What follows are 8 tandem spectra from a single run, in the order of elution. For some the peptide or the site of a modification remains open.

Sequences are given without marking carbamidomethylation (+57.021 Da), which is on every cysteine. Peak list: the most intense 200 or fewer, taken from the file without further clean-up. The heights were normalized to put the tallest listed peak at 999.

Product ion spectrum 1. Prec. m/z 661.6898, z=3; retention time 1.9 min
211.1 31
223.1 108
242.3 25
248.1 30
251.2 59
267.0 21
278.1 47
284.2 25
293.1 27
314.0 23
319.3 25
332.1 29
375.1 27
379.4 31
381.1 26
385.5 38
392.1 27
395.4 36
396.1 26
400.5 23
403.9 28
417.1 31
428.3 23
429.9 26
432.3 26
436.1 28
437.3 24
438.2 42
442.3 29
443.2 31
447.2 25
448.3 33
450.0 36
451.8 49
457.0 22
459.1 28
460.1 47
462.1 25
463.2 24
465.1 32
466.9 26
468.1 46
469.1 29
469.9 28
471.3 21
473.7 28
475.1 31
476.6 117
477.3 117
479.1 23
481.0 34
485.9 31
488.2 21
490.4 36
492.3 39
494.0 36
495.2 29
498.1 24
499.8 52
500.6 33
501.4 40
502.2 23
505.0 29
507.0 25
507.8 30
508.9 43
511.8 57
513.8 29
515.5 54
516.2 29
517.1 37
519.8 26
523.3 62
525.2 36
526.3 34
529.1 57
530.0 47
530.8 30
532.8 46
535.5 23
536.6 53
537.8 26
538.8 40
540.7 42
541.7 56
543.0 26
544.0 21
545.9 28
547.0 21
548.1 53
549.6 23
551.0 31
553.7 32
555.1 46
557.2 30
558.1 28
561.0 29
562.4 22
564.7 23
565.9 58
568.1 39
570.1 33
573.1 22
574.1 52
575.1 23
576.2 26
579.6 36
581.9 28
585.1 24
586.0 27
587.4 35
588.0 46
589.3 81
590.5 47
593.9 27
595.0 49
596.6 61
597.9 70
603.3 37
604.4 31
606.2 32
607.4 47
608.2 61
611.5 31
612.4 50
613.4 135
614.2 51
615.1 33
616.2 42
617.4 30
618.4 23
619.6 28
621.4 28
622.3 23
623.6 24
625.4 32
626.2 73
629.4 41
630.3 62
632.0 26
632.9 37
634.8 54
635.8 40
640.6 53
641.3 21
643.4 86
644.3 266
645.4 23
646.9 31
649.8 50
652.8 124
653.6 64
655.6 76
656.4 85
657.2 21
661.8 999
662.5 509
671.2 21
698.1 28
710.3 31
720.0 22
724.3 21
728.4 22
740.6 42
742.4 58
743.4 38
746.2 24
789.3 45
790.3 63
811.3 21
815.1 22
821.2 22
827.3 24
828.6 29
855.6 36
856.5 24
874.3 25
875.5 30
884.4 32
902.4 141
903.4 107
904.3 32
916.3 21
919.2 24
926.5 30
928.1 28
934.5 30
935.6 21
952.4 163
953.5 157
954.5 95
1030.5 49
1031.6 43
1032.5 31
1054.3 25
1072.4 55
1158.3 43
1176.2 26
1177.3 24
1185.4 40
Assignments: no assignments
Possible sequences: not identified

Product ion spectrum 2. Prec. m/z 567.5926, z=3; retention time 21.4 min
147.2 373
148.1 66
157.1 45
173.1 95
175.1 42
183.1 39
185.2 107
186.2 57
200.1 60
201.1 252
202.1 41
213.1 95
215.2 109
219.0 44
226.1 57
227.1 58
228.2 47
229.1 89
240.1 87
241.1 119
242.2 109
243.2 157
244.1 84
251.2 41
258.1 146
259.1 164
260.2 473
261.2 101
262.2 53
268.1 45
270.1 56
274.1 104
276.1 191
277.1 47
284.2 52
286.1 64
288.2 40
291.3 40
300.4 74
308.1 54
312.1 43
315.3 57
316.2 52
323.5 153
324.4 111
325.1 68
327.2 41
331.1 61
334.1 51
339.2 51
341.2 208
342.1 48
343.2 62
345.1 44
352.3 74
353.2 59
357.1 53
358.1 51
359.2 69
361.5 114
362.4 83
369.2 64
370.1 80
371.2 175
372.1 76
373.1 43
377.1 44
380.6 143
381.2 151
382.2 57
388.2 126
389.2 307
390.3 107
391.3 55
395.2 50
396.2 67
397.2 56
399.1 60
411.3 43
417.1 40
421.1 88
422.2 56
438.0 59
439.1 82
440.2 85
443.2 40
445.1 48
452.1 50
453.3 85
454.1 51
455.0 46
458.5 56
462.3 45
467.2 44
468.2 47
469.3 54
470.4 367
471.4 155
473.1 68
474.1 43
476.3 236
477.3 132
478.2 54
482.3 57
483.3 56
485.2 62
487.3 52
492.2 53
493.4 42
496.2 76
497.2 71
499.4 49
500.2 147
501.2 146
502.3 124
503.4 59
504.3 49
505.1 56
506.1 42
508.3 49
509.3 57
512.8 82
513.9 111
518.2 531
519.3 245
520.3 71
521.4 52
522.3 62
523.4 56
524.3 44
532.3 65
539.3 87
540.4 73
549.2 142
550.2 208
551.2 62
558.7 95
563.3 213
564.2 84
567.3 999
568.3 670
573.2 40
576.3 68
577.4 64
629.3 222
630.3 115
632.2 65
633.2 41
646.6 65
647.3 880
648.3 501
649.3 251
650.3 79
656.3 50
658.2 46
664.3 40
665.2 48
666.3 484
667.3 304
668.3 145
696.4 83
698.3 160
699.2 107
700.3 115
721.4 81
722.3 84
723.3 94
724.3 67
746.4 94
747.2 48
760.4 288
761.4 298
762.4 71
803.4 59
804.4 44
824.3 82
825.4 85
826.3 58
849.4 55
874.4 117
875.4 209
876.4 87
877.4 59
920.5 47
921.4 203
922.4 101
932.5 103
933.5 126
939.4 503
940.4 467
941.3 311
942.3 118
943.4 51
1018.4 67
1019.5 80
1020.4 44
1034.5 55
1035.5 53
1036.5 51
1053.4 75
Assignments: 175.1 (y1) | 259.1 (b2) | 260.2 (y4^2) | 470.4 (b9^2) | 496.2 (b5-H2O) | 721.4 (y13^2) | 761.4 (y6) | 762.4 (y6 13C) | 939.4 (b9)
Possible sequences:
#1 EEAALAGCHLEDTQR with an M+1 precursor - fair
#2 ELM[Oxidation]KELFDQCENK with an M+1 precursor - speculative
More than one peptide fits the precursor and some of the fragments.

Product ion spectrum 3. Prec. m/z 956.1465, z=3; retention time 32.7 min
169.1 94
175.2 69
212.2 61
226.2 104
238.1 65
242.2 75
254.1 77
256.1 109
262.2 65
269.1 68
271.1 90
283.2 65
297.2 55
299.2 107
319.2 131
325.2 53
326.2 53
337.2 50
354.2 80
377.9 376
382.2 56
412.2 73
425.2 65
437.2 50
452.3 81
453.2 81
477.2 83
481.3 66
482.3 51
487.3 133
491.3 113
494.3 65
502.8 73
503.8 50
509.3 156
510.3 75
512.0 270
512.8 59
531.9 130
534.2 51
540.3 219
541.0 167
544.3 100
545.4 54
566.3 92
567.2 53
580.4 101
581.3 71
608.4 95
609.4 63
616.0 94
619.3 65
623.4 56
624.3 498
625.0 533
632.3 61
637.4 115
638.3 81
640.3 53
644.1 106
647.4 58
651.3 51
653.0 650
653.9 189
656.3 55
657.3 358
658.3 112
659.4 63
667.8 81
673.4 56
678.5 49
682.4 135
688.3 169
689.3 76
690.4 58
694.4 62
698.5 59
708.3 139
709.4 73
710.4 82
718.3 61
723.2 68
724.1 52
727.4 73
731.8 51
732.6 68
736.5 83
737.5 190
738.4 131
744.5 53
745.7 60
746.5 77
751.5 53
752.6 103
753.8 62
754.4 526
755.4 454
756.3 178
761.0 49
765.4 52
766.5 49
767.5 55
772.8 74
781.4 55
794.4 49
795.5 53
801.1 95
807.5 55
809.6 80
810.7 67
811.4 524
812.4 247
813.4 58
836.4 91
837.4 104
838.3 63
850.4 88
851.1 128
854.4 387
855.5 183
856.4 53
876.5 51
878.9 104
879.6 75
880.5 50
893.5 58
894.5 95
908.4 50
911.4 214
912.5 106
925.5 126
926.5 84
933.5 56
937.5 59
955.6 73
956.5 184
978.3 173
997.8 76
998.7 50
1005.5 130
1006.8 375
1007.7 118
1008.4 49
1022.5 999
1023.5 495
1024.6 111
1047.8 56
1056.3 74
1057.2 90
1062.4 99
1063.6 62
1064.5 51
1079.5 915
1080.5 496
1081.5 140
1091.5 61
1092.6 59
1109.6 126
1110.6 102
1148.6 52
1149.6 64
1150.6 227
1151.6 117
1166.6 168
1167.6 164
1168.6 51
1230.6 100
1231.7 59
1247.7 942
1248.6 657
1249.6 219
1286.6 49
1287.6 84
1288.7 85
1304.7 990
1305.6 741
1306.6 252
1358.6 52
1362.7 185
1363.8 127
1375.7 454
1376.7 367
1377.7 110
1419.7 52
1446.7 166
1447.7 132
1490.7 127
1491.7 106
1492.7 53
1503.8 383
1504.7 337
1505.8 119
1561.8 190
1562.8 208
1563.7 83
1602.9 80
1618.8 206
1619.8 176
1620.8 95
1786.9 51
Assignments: 242.2 (b2) | 452.3 (b4) | 624.3 (y13^2) | 640.3 (b6) | 710.4 (y6) | 767.5 (b8-NH3) | 781.4 (y17^2) | 794.4 (y7-NH3) | 811.4 (y7) | 812.4 (y7 13C) | 908.4 (y8) | 978.3 (y21^2) | 1006.8 (y22^2) | 1062.4 (y10) | 1079.5 (b25^2) | 1247.7 (y13) | 1248.6 (y13 13C) | 1288.7 (b14-NH3) | 1362.7 (b15) | 1363.8 (b15 13C) | 1561.8 (y17) | 1562.8 (y17 13C) | 1602.9 (b18-NH3)
Possible sequences:
#1 LQPLTSGSAGPAQPGSVAGAGPGPTEGFTEK - fair

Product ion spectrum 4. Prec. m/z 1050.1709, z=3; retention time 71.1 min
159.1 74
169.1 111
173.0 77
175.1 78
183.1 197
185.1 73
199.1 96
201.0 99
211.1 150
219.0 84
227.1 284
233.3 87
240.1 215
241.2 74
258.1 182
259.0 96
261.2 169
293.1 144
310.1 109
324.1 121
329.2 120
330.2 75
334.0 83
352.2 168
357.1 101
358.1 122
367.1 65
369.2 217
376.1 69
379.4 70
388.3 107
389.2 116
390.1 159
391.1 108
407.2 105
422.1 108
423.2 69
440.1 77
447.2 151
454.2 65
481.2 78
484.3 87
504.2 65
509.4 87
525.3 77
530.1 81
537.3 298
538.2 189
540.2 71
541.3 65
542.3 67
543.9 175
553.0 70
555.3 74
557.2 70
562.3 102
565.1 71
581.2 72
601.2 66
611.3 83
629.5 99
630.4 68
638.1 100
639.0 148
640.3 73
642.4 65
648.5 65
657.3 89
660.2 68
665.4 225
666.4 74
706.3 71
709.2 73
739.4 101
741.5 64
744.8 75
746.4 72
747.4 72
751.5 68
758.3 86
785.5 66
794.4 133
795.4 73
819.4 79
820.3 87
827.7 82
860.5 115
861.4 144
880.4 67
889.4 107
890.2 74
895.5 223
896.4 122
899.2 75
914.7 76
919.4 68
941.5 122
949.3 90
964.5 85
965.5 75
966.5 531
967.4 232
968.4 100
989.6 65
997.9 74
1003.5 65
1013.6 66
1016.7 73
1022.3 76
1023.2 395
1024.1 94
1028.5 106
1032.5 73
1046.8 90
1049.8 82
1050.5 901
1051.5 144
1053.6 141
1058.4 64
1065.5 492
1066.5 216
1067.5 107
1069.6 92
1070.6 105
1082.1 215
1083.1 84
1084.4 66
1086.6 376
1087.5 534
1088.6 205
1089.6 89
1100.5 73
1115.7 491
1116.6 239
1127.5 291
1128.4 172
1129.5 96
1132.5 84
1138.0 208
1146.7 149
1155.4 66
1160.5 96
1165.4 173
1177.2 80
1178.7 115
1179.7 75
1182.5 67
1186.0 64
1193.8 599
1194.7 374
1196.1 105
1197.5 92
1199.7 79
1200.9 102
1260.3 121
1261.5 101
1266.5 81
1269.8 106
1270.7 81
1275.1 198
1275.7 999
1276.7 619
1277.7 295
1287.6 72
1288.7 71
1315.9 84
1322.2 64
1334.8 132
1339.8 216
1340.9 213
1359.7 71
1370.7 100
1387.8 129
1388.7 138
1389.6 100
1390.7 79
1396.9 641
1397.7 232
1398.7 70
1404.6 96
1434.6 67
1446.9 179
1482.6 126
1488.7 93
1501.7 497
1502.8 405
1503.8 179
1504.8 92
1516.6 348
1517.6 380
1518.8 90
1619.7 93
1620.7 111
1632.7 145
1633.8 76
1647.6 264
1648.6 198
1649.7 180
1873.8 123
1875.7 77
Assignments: 159.1 (a2) | 175.1 (y1) | 185.1 (y3^2) | 240.1 (b3-H2O) | 258.1 (b3) | 329.2 (a4) | 352.2 (y3-NH3) | 357.1 (b4) | 369.2 (y3) | 454.2 (b5-NH3) | 537.3 (y5) | 665.4 (y6) | 666.4 (y6 13C) | 751.5 (y14^2) | 794.4 (y7) | 795.4 (y7 13C) | 820.3 (b8) | 895.5 (y8) | 896.4 (y8 13C) | 919.4 (b9) | 966.5 (y9) | 967.4 (y9 13C) | 1065.5 (y10) | 1066.5 (y10 13C) | 1115.7 (y20^2) | 1127.5 (b11) | 1128.4 (b11 13C) | 1178.7 (y11) | 1179.7 (y11 13C) | 1193.8 (y22^2) | 1275.1 (y23^2) | 1275.7 (y12) | 1276.7 (y12 13C) | 1339.8 (y24^2) | 1396.9 (y25^2) | 1404.6 (y13) | 1501.7 (y14) | 1502.8 (y14 13C) | 1516.6 (b14) | 1517.6 (b14 13C) | 1647.6 (b15) | 1648.6 (b15 13C) | 1873.8 (b17)
Possible sequences:
#1 VSAVNEYGVGEPYEMPEPIVATEQPAPPR, carrying a sodium ion in place of a proton (+21.982 Da) at an undetermined site - good

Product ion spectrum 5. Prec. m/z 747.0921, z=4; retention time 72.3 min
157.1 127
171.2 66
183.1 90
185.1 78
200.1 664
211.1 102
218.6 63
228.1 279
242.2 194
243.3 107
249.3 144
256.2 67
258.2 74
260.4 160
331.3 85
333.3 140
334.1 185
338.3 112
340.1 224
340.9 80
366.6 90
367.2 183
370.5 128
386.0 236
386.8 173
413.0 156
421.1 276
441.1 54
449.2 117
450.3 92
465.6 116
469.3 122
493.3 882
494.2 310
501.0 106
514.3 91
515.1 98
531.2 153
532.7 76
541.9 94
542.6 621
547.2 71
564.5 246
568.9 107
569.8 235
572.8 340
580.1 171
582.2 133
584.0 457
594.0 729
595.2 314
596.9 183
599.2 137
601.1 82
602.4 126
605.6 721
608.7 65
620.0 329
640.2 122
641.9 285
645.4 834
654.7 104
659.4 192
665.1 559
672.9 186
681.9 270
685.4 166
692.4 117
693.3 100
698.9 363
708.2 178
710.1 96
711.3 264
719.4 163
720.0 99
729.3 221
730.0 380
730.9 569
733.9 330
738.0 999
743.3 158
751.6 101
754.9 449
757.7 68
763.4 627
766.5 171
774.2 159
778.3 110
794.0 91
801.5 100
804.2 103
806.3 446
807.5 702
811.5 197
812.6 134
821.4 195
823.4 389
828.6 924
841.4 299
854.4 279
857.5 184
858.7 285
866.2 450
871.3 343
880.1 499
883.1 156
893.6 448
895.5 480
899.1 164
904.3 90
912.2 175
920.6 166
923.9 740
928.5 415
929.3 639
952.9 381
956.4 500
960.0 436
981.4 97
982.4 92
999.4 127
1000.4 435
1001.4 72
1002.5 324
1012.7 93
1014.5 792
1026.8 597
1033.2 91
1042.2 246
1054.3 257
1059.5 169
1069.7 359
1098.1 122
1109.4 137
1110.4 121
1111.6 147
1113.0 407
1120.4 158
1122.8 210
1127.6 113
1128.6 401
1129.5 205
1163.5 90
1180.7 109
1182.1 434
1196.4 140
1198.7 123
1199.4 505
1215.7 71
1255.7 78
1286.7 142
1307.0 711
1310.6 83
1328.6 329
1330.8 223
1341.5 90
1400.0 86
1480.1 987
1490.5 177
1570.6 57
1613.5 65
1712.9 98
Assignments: 200.1 (a2) | 211.1 (b2-NH3) | 228.1 (b2) | 333.3 (y3) | 572.8 (b9^2) | 599.2 (y5) | 608.7 (y17-H2O^3) | 672.9 (b11^2) | 711.3 (y6-NH3) | 729.3 (y13^2) | 821.4 (y15^2) | 841.4 (y7) | 928.5 (y8) | 929.3 (b16^2) | 999.4 (y9) | 1122.8 (y20^2) | 1127.6 (b9-NH3) | 1128.6 (y10) | 1199.4 (y11) | 1255.7 (b10-H2O) | 1310.6 (y12-H2O) | 1328.6 (y12) | 1570.6 (y14) | 1712.9 (y16)
Possible sequences:
#1 QVEQEKCELQ[Deamidated]AALEEAEASLEHEEGK - speculative
#2 QVEQEKCEIQ[Deamidated]AALEEAEASLEHEEGK - speculative
#3 QVEQ[Deamidated]EKCELQAALEEAEASLEHEEGK - speculative
#4 Q[Deamidated]VEQEKCELQAALEEAEASLEHEEGK - speculative

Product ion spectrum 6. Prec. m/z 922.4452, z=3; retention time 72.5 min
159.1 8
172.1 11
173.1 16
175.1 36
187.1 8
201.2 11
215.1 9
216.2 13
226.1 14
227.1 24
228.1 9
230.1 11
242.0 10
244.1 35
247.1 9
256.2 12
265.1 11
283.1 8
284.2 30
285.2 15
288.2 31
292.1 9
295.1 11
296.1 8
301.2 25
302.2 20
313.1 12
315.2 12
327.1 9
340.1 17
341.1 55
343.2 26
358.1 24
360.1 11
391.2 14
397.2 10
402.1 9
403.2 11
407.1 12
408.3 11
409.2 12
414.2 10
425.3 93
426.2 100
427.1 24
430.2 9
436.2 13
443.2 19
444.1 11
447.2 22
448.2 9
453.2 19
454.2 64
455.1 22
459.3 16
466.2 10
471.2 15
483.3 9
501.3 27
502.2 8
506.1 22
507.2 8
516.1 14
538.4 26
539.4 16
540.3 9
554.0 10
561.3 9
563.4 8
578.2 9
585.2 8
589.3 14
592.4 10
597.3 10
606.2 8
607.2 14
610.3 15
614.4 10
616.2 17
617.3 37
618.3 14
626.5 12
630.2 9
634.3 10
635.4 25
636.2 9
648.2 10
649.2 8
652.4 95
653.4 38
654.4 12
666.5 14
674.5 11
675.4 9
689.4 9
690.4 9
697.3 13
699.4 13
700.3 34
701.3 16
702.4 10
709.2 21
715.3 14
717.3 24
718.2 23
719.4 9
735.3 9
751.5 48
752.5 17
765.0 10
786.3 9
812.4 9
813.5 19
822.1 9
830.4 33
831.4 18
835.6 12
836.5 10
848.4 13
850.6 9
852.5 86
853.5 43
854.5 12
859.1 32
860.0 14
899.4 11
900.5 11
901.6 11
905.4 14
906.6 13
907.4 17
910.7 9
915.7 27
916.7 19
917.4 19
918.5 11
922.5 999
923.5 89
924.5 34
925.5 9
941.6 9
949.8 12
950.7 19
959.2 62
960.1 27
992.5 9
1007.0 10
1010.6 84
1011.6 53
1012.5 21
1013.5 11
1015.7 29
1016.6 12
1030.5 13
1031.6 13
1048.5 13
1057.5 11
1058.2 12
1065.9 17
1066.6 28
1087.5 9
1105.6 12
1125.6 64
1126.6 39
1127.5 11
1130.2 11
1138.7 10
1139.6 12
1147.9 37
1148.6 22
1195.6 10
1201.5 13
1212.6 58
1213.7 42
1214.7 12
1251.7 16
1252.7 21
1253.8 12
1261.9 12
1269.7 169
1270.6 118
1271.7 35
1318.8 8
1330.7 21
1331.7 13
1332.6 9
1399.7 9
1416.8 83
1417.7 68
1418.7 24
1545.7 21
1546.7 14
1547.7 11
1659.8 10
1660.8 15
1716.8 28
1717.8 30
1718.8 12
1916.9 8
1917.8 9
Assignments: 175.1 (y1) | 216.2 (a2) | 226.1 (b2-H2O) | 227.1 (b2-NH3) | 244.1 (b2) | 283.1 (b3-H2O) | 284.2 (b3-NH3) | 288.2 (y2) | 301.2 (b3) | 340.1 (b4-H2O) | 341.1 (b4-NH3) | 358.1 (b4) | 425.3 (y3) | 443.2 (a5) | 453.2 (b5-H2O) | 454.2 (b5-NH3) | 455.1 (b5-NH3 13C) | 471.2 (b5) | 538.4 (y4) | 616.2 (b6-H2O) | 617.3 (b6-NH3) | 618.3 (b6-NH3 13C) | 634.3 (b6) | 635.4 (y5-H2O) | 636.2 (y5-H2O 13C) | 653.4 (y5) | 654.4 (y5 13C) | 717.3 (b7-H2O) | 735.3 (b7) | 752.5 (y6) | 830.4 (b8-H2O) | 831.4 (b8-H2O 13C) | 848.4 (b8) | 853.5 (y7) | 854.5 (y7 13C) | 917.4 (b9-H2O) | 918.5 (b9-H2O 13C) | 959.2 (y18^2) | 1011.6 (y9) | 1012.5 (y9 13C) | 1030.5 (b10-H2O) | 1048.5 (b10) | 1066.6 (y20^2) | 1105.6 (b11) | 1126.6 (y10) | 1127.5 (y10 13C) | 1213.7 (y11) | 1214.7 (y11 13C) | 1270.6 (y12) | 1271.7 (y12 13C) | 1660.8 (y15)
Possible sequences:
#1 QDGGLYTLSLGNEFGSDSATVN[Deamidated]IHIR - fair
#2 QDGGLYTLSLGNEFGSDSATVNIHIR with an M+1 precursor - speculative
#3 QDGGLYTLSLGN[Deamidated]EFGSDSATVNIHIR - speculative

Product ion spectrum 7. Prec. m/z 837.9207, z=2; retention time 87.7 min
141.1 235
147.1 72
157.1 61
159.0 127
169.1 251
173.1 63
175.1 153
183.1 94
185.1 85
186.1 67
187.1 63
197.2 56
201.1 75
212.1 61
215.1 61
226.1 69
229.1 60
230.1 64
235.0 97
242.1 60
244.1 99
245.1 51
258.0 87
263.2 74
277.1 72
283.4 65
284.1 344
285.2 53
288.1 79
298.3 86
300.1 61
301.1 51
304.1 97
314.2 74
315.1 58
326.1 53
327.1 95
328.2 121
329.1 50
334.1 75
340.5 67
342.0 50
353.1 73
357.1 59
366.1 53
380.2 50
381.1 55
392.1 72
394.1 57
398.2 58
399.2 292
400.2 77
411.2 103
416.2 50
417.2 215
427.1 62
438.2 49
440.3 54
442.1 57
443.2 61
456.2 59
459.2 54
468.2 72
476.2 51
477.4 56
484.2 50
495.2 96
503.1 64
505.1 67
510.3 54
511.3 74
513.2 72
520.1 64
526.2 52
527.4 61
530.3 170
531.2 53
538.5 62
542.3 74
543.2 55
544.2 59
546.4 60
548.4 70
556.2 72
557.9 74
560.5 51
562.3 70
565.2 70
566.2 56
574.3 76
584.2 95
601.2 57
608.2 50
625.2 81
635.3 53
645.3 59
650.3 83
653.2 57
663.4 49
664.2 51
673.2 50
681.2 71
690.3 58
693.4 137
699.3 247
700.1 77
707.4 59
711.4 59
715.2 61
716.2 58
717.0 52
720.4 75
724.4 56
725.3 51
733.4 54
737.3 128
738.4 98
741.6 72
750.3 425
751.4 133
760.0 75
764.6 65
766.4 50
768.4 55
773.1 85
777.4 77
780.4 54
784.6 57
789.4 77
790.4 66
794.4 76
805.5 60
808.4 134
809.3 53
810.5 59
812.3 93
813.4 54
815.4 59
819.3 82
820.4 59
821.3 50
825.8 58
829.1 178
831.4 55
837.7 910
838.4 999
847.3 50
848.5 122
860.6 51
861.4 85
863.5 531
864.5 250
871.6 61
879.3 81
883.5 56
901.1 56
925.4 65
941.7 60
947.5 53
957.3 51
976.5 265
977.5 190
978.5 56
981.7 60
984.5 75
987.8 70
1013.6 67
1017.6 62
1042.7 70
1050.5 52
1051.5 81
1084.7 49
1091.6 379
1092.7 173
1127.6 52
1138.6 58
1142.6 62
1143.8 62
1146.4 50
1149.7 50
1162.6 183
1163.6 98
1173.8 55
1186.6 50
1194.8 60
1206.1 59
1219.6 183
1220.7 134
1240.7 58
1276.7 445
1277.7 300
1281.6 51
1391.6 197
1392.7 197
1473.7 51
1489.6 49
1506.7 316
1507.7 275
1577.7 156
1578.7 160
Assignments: 141.1 (a2) | 157.1 (y1-H2O) | 169.1 (b2) | 175.1 (y1) | 284.1 (b3) | 304.1 (y2) | 381.1 (b4-H2O) | 399.2 (b4) | 417.2 (y3) | 438.2 (b5-H2O) | 456.2 (b5) | 495.2 (b6-H2O) | 513.2 (b6) | 530.3 (y4) | 531.2 (y4 13C) | 584.2 (b7) | 681.2 (b8-H2O) | 693.4 (y5) | 699.3 (b8) | 700.1 (b8 13C) | 733.4 (y6-NH3) | 750.3 (y6) | 751.4 (y6 13C) | 812.3 (b9) | 813.4 (b9 13C) | 829.1 (precursor-H2O^2) | 863.5 (y7) | 864.5 (y7 13C) | 925.4 (b10) | 976.5 (y8) | 977.5 (y8 13C) | 1091.6 (y9) | 1092.7 (y9 13C) | 1162.6 (y10) | 1163.6 (y10 13C) | 1219.6 (y11) | 1220.7 (y11 13C) | 1276.7 (y12) | 1277.7 (y12 13C) | 1391.6 (y13) | 1392.7 (y13 13C) | 1506.7 (y14) | 1507.7 (y14 13C) | 1577.7 (y15) | 1578.7 (y15 13C)
Possible sequences:
#1 PADDGGADILGYILER - firm

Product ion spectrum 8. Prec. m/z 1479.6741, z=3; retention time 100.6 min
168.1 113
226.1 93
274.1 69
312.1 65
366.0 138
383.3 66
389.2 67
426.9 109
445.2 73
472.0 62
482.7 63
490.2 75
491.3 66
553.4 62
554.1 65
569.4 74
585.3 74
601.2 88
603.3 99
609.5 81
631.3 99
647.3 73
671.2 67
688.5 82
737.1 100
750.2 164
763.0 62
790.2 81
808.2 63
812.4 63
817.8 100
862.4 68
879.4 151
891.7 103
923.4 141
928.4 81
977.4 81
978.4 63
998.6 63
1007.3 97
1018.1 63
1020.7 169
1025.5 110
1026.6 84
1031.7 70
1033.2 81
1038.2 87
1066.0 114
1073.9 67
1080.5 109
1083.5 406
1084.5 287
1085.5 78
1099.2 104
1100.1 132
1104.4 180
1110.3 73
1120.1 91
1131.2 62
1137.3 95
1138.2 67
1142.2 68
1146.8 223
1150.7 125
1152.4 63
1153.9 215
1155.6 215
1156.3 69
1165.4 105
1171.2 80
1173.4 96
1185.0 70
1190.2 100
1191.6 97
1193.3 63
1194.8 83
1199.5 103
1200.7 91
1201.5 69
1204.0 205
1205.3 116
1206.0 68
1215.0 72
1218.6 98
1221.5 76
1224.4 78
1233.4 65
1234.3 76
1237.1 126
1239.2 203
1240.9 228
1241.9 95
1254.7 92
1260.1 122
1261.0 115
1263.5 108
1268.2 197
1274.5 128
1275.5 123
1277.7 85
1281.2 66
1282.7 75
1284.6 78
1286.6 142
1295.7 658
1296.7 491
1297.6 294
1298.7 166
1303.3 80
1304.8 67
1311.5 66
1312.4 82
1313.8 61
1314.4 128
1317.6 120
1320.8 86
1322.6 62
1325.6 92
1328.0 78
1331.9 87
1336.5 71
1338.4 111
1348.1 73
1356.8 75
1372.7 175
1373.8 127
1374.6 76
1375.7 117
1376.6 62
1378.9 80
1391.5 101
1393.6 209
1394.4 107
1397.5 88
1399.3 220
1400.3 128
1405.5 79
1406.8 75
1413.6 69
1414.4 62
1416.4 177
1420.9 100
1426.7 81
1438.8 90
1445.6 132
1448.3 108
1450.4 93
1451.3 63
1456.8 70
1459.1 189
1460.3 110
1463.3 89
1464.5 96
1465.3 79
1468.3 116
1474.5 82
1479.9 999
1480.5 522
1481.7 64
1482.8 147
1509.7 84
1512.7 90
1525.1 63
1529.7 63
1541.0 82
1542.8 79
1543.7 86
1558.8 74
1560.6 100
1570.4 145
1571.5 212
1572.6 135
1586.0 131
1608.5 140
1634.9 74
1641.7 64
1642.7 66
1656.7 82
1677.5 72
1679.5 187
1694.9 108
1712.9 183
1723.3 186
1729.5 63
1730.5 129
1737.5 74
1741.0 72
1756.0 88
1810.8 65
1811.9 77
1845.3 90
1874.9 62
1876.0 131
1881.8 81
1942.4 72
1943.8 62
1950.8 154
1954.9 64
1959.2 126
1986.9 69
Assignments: 490.2 (y4) | 603.3 (y5) | 879.4 (y7) | 1083.5 (y9) | 1084.5 (y9 13C) | 1153.9 (b19^2) | 1204.0 (b20^2) | 1239.2 (b21^2) | 1263.5 (b10-H2O) | 1295.7 (y11) | 1296.7 (y11 13C) | 1348.1 (b23^2) | 1393.6 (b11-NH3 or y12-NH3) | 1512.7 (b26^2 or y27^2) | 1570.4 (b27^2) | 1810.8 (y16) | 1811.9 (y16 13C) | 1943.8 (b16)
Possible sequences:
#1 LKPESM[Oxidation]YETWEDDMDGIHIVAFAEEADPDGFEFLETLK with an M+3 precursor - tentative
#2 LKPESMYETWEDDM[Oxidation]DGIHIVAFAEEADPDGFEFLETLK with an M+3 precursor - speculative
#3 LKP[Oxidation]ESMYETWEDDMDGIHIVAFAEEADPDGFEFLETLK with an M+3 precursor - speculative
The doubt is over which residue is modified.

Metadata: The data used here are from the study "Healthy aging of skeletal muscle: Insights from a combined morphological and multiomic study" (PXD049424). Sample: Homo sapiens. Conditions of this sample: material: skeletal muscle biopsy; clinical group: healthy (no neuromuscular disorder); extract: whole tissue protein lysate, tryptic digest. Digestion: trypsin. Fragmentation by HCD; spectra measured on Orbitrap Fusion Lumos. Fragment m/z values are accurate only to about 0.5.